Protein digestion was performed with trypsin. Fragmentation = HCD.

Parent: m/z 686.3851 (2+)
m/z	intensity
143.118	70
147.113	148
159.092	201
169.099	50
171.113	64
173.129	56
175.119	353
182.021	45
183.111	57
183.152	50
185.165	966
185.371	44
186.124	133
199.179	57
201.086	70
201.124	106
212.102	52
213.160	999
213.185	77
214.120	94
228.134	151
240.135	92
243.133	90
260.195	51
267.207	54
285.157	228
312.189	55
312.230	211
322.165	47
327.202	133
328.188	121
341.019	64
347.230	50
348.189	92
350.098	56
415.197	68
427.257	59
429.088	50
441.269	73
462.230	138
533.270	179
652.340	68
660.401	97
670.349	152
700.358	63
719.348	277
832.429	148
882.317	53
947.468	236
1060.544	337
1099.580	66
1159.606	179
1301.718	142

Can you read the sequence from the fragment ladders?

The 2+ precursor ion, m/z 686.3851, has neutral mass 1370.756 Da.

y series (read from the C-terminus; start 19.018, water plus a proton):
y1 147.113: +128.095 = K
y3 348.189: +201.076 = a gap consistent with N + S
y4 462.230: +114.041 = N
y5 533.270: +71.040 = A
y6 719.348: +186.078 = W
y7 832.429: +113.081 = L/I
y8 947.468: +115.039 = D
y9 1060.544: +113.076 = L/I
y10 1159.606: +99.062 = V
Remainder from the last y ion to MH+: 212.16 = a gap consistent with L/I + V

The b ions, taken from the N-terminus, build up from a proton (1.007):
b2 213.160: +212.153 = a gap consistent with L/I + V
b3 312.230: +99.070 = V

From these steps alone: (212.153 Da)VLDLWAN(201.076 Da)K. Any L could be I.

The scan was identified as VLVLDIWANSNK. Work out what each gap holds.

Gap 212.153 -> VL (212.152)
Gap 201.076 -> SN (201.075)
Peptide mass: 1370.756 Da (calculated).

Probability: 99%
Fragment annotation:
* 147.113 = y1
* 159.092 = imm W
* 185.165 = a2
* 213.160 = b2
* 312.230 = b3
* 328.188 = int(VLD)
* 348.189 = y3
* 415.197 = int(DIW)
* 441.269 = int(LVLD)
* 462.230 = y4
* 533.270 = y5
* 719.348 = y6
* 832.429 = y7
* 947.468 = y8
* 1060.544 = y9
* 1159.606 = y10